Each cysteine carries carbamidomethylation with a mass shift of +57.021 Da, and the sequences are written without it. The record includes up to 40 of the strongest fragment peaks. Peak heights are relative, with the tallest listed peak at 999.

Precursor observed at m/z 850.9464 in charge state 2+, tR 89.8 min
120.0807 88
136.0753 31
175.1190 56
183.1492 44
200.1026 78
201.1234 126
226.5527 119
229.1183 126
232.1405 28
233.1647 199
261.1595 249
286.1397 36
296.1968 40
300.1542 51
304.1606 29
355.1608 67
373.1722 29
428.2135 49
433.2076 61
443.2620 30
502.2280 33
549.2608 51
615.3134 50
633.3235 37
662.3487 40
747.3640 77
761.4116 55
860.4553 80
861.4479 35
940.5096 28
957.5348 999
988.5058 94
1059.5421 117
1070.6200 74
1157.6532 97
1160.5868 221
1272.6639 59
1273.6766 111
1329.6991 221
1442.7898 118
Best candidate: DIAQLTAQINSLEER (prob. 99%)
Formula: C71H121N21O27
Monoisotopic mass: 1699.8741 Da
Backbone bonds with an ion: 12 of 14
Source protein: S-layer protein (Ferpe_0779, H9UBK3)
Residues: 192-206
Protein's organism: Fervidobacterium pennivorans
Order not fixed by the main ion series: D1-I2, S11-L12
Annotated peaks: 1160.5868 y10 | 201.1234 a2 | 229.1183 b2 | 1059.5421 y9 | 1273.6766 y11 | 988.5058 y8 | 860.4553 y7 | 747.3640 y6 | 433.2076 y3 | 175.1190 y1 | 300.1542 b3 | 615.3134 y5-H2O | 428.2135 b4 | 633.3235 y5 | 304.1606 y2

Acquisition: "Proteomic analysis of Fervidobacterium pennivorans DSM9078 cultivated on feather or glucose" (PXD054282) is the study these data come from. Sample species: Fervidobacterium pennivorans DSM 9078. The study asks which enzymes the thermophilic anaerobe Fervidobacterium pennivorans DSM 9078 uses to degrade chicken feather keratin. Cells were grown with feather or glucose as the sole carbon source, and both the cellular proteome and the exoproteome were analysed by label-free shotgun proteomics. Recorded for this sample: strain: DSM 9078; genome: CP003260. Enzyme: trypsin. Measurements were performed with Orbitrap Exploris 480 as the instrument.